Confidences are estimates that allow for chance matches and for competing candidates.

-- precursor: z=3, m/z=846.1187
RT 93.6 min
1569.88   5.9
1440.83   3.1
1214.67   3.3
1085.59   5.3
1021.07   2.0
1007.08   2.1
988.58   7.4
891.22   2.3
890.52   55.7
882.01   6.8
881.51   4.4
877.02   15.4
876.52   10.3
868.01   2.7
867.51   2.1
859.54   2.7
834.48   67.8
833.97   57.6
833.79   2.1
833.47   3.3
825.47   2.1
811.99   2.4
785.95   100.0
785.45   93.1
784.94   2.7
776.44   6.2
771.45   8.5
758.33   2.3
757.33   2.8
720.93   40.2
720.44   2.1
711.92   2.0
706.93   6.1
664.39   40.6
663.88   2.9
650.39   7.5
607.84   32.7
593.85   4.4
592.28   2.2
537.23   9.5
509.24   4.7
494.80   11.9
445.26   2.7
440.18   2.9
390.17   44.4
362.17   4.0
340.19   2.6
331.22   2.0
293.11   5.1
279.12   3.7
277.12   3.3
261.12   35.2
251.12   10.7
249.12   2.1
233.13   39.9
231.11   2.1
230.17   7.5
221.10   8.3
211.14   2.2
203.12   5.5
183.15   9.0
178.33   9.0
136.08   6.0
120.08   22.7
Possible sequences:
1. (tmt)-TNGK(tmt)EPELLEPIPYEFMA - 99%
Modified residues: a TMT 6/10/11-plex tag on the N-terminus and a TMT 6/10/11-plex tag on K4; Elemental formula: C111[13C]8H184N22[15N]2O34S; From protein: Large ribosomal subunit protein eL21 (RPL21, P46778); Protein positions: 143-160; Organism: Homo sapiens; Precursor neutral mass: 2535.334 Da; Residues whose order the peaks leave open: G3-K4, P6-E7, P13-F16, M17-A18
Fragment matches: 120.08: F immonium, 136.08: Y immonium, 183.15: int PI-28, 211.14: int PI, 221.10: y(2), 230.17: tag ion, 233.13: int PY-28, 249.12: int EF-28, 251.12: int FM-28, 261.12: int PY, 277.12: int EF, 279.12: int FM, 293.11: int YE, 331.22: b(1), 340.19: int PEL, 390.17: int PYE, 440.18: int YEF, 445.26: b(2), 494.80: b(5)(2+), 537.23: int PYEF, 607.84: b(7)(2+), 664.39: b(8)(2+), 711.92: b(9)-18(2+), 720.93: b(9)(2+), 776.44: b(10)-18(2+), 785.45: b(10)(2+), 785.95: b(10)(2+) iso1, 833.97: b(11)(2+), 834.48: b(11)(2+) iso1, 859.54: b(4), 881.51: b(12)-18(2+), 882.01: b(12)-17(2+), 890.52: b(12)(2+), 988.58: b(5), 1214.67: b(7), 1569.88: b(10)

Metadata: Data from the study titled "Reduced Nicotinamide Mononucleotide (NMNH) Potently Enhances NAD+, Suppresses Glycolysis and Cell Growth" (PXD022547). Species: Homo sapiens. Sample details: material: cultured cells. The digestion used trypsin. Instrument: Orbitrap Fusion Lumos, HCD.